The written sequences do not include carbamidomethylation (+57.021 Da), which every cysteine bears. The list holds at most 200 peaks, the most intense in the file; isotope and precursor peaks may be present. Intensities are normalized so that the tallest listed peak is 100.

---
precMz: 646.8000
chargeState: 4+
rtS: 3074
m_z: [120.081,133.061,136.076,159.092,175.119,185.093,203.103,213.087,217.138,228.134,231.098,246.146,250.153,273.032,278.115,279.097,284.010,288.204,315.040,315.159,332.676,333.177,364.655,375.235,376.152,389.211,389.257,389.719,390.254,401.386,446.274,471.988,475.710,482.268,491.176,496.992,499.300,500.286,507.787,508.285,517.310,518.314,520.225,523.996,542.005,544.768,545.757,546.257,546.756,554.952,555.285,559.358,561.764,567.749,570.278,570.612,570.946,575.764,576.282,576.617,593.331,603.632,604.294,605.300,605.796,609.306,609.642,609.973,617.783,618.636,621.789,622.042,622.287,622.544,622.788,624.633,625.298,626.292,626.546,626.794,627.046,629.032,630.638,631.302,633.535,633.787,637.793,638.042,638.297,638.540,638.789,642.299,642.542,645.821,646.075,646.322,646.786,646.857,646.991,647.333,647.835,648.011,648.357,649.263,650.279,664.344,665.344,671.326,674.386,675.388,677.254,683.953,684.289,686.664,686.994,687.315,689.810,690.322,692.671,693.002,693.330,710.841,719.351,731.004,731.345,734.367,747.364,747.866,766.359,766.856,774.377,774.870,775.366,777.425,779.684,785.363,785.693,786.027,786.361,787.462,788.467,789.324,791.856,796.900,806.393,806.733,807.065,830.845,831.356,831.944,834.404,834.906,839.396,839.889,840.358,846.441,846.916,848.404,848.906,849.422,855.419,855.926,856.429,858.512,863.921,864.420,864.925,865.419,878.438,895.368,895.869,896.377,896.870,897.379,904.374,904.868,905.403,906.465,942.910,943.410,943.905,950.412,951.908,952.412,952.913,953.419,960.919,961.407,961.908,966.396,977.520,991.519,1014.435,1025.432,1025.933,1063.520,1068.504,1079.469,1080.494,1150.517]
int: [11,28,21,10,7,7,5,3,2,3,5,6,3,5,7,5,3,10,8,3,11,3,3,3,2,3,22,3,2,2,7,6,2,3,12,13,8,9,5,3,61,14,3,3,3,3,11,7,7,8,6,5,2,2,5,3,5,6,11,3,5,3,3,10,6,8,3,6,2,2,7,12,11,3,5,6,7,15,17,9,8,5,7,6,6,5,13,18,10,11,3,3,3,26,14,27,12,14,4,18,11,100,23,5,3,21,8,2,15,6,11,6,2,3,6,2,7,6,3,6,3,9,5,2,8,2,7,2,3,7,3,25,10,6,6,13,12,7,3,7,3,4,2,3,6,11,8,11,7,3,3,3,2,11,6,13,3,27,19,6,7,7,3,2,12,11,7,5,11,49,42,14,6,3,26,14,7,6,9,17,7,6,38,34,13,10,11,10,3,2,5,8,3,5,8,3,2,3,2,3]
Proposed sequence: ETYDWYPNHHTYAELM[+15.9949]QTLR - 90%
Modifications: oxidation on M16
Elemental formula: C116H162N30O36S
From protein: Small ribosomal subunit protein mS33 (MRPS33, Q9Y291)
Organism: Homo sapiens
Observed mass: 2583.171 Da
Order not fixed by the main ion series: E1-T2, P7-Y12
What each peak is:
- y1+, 175.119
- y2+, 288.204
- y3+, 389.257
- y4+, 517.310
- y5+, 664.344
- y5++, 332.676
- y6+, 777.425
- y7+, 906.465
- y8+, 977.520
- y14++, 863.921
- y14+++, 576.282
- y15+++, 630.638
- y16+++, 692.671
- y17+++, 731.004
- y18+++, 785.363
- b2+, 231.098
- b14++, 904.374
- b15++, 960.919
- y4-H2O+, 499.300
- y4-NH3+, 500.286
- y4-H2O++, 250.153
- y13-H2O++, 806.393
- y14-NH3++, 855.419
- b2-H2O+, 213.087
- b3-H2O+, 376.152
- b4-H2O+, 491.176
- b5-H2O+, 677.254
- b13-H2O++, 830.845
- b14-H2O++, 895.368
- b15-H2O++, 951.908
- b16-H2O++, 1025.432
- b16-NH3++, 1025.933
- a2+, 203.103
- precursor-H2O++++, 642.299
- precursor-NH3++++, 642.542
- internal YD, 279.097
- imm. Y, 136.076
- imm. W, 159.092
- y5++ isotope, 333.177
- y4+ isotope, 518.314
- y14+++ isotope, 576.617
- y5+ isotope, 665.344
- y16+++ isotope, 693.002
- y16+++ 2nd isotope, 693.330
- y18+++ isotope, 785.693
- y18+++ 2nd isotope, 786.027
- y18+++ 3rd isotope, 786.361
- y14-NH3++ isotope, 855.926
- y14-NH3++ 2nd isotope, 856.429
- y14++ isotope, 864.420
- y14++ 2nd isotope, 864.925
- y14++ 3rd isotope, 865.419
- b14-H2O++ isotope, 895.869
- b14-H2O++ 2nd isotope, 896.377
- b14-H2O++ 3rd isotope, 896.870
- b14++ isotope, 904.868
- b15-H2O++ isotope, 952.412
- b15-H2O++ 2nd isotope, 952.913
- b15-H2O++ 3rd isotope, 953.419

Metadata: The sample originates from Homo sapiens. The digestion used trypsin. Note that fragmentation was by HCD.